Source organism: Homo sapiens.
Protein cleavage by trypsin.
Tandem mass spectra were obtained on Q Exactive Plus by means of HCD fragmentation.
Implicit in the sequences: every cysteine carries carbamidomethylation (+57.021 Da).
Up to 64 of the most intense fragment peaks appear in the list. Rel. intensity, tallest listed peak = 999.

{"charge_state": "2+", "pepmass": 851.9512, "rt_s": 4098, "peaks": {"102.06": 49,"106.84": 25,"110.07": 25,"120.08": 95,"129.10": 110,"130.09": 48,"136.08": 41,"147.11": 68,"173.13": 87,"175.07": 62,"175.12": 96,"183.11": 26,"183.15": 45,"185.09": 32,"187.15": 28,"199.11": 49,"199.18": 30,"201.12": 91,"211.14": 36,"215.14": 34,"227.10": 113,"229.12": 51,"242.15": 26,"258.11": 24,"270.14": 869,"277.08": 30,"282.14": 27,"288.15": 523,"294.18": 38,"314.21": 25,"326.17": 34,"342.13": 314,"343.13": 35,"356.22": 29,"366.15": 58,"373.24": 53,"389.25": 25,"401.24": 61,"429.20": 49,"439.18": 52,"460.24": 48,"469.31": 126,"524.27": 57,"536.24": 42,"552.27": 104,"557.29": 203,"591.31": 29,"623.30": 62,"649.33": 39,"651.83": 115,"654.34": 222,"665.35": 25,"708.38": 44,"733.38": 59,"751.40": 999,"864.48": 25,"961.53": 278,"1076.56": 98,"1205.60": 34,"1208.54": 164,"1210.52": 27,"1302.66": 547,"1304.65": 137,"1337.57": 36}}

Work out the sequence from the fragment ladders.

A neutral mass of 1701.888 Da follows from the precursor at m/z 851.9512 with charge 2+.

y series from the C-terminal end, starting value H2O + H+ (19.018):
y1 147.11: +128.09 = K
y 460.24: +313.13 = residues left unassigned
y 557.29: +97.05 = P
y 654.34: +97.05 = P
y 751.40: +97.06 = P
y 864.48: +113.08 = L/I
y 961.53: +97.05 = P
y 1076.56: +115.03 = D
y 1205.60: +129.04 = E
y 1302.66: +97.06 = P
Last y ion to MH+: 400.24 = residues left unassigned

b ions in order from the N-terminus, measured from a proton (1.007):
b2 175.07: +174.06 = perhaps S + S
b3 288.15: +113.08 = L/I
b4 401.24: +113.09 = L/I

What the steps support is [174.06 Da]LLPEDPLPPP[313.13 Da]K; they leave the rest open. L is written for L/I.

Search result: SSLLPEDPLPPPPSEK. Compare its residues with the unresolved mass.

174.06 Da is SS, whose residues add up to 174.064.
313.13 Da is PSE, whose residues add up to 313.127.
The peptide's calculated mass is 1701.883 Da.

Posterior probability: 0.99
Labelled peaks: [(751.40, "y7"), (270.14, "b3-H2O"), (1302.66, "y12"), (288.15, "b3"), (342.13, "internal PED"), (961.53, "y9"), (654.34, "y6"), (557.29, "y5"), (651.83, "y12++"), (227.10, "internal PE"), (129.10, "y1-H2O"), (552.27, "internal PEDPL"), (1076.56, "y10"), (201.12, "internal SL"), (173.13, "internal SL-CO"), (147.11, "y1"), (175.07, "b2"), (401.24, "b4"), (733.38, "y7-H2O"), (373.24, "a4"), (439.18, "internal PEDP"), (102.06, "immonium E"), (199.11, "internal PE-CO"), (130.09, "y1-NH3"), (460.24, "y4"), (183.15, "internal LP-CO"), (708.38, "y13++"), (211.14, "internal LP"), (1205.60, "y11"), (326.17, "internal DPL"), (185.09, "internal PS"), (282.14, "internal PPS"), (183.11, "internal SL-H2O"), (864.48, "y8"), (314.21, "internal SLL")]
Likely interfering peptide: FAM[Oxidation]EPEEFDSDTLR [z=2] - y1 175.12, b3 366.15, y3 389.25, y5 591.31, y10 1208.54